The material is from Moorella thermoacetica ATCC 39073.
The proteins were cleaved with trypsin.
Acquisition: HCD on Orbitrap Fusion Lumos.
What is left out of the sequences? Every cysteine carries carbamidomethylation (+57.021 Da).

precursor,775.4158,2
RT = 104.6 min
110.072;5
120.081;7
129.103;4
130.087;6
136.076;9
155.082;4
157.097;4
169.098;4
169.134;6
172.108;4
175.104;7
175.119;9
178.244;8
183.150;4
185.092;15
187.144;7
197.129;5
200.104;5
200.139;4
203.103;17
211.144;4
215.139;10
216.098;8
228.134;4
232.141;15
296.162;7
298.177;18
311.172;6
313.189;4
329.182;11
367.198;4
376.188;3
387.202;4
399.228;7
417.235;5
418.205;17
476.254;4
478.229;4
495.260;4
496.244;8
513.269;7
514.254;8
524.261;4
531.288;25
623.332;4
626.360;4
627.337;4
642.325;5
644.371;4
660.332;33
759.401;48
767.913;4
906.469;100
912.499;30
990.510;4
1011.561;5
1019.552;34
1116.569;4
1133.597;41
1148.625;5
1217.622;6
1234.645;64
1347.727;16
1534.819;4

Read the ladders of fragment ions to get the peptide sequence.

The 2+ precursor at m/z 775.4158 corresponds to a neutral mass of 1548.817 Da.

y ions in order from the C-terminus, measured from water plus a proton (19.018):
y1 175.119: +156.101 = R
y2 232.141: +57.022 = G
y? 418.205: +186.064 = a gap, perhaps W, or A + D, or E + G
y? 531.288: +113.083 = L/I
y? 660.332: +129.044 = E
y? 759.401: +99.069 = V
y? 906.469: +147.068 = F
y? 1133.597: +227.128 = a gap, perhaps A + R, or L/I + N, or Q + V
y? 1234.645: +101.048 = T
y? 1347.727: +113.082 = L/I
Delta (MH+ - last y): 202.10 = a gap, perhaps A + M, or T + T

b series from the N-terminal end, starting value H+ (1.007):
b2 203.103: +202.096 = a gap, perhaps A + M, or T + T
b4 417.235: +214.132 = a gap, perhaps L/I + T

Together the steps give [202.096 Da]LT[227.128 Da]FVEL[186.064 Da]GR, with each open stretch written as its mass. I and L are not distinguished.

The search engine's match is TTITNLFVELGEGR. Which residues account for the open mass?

TT accounts for the 202.096 gap (calc. 202.095).
NL accounts for the 227.128 gap (calc. 227.127).
GE accounts for the 186.064 gap (calc. 186.064).
Total: 1548.815 Da calculated, 1548.817 Da from the precursor.

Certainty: very high, 99%
Interpreted peaks: 175.119 (y1) | 232.141 (y2) | 418.205 (y4) | 531.288 (y5) | 660.332 (y6) | 759.401 (y7) | 906.469 (y8) | 1133.597 (y10) | 1234.645 (y11) | 1347.727 (y12) | 203.103 (b2) | 417.235 (b4) | 642.325 (y6-H2O) | 1116.569 (y10-NH3) | 1217.622 (y11-NH3) | 185.092 (b2-H2O) | 298.177 (b3-H2O) | 399.228 (b4-H2O) | 513.269 (b5-H2O) | 514.254 (b5-NH3) | 627.337 (b6-NH3) | 187.144 (internal TI-CO) | 197.129 (internal TI-H2O) | 200.139 (internal NL-CO) | 215.139 (internal TI) | 216.098 (internal TN) | 228.134 (internal NL) | 311.172 (internal ITN-H2O) | 329.182 (internal ITN) | 376.188 (internal FVE) | 476.254 (internal TNLF) | 120.081 (imm(F))